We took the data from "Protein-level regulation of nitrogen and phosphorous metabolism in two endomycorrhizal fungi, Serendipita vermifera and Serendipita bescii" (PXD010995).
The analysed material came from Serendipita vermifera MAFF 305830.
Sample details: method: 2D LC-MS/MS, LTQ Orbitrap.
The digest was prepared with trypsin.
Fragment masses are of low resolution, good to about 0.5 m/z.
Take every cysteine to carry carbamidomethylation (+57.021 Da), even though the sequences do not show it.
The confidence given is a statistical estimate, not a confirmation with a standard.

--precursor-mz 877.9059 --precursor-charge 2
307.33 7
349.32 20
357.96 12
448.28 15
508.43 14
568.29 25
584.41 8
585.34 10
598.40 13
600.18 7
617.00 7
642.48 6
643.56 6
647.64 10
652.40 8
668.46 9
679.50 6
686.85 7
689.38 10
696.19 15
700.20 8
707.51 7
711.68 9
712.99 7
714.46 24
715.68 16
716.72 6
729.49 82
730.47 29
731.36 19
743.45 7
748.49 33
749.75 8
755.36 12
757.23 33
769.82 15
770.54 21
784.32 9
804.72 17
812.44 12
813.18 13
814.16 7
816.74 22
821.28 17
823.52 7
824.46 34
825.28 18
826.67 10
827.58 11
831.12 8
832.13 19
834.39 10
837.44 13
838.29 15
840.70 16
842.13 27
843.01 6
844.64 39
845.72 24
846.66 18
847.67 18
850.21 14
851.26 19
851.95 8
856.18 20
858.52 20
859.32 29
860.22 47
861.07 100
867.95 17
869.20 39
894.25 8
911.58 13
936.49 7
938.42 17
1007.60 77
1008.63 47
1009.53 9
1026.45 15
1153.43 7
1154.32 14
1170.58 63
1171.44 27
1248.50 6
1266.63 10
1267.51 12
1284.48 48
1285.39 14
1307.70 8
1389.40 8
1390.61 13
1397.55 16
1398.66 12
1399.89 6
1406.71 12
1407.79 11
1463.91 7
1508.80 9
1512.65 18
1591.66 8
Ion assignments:
349.32  y3
448.28  y4
568.29  b5-NH3
585.34  b5 or y5
642.48  y6
729.49  y7
748.49  b6
757.23  y13(2+)
821.28  y14(2+)
844.64  y8
845.72  y8 M+1
869.20  p-H2O(2+)
911.58  b7
1007.60  y9
1008.63  y9 M+1
1026.45  b8
1170.58  y10 or b10
1266.63  y11-H2O
1307.70  b11
1406.71  b12
1407.79  b12 M+1
1512.65  y13
Shortlist:
- NQDLNYYDSGHVTTK (confidence 0.99)
Modified residues: none; Calculated monoisotopic mass: 1753.7907 Da; Matched intensity: 35%; Backbone bonds with an ion: 8 of 14; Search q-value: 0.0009; From protein: Glycoside hydrolase family 16 protein (M408DRAFT_75317, A0A0C2WEJ9); Neutral mass: 1753.797 Da; Order taken from the database: D3-Y6, G10-H11, T13-K15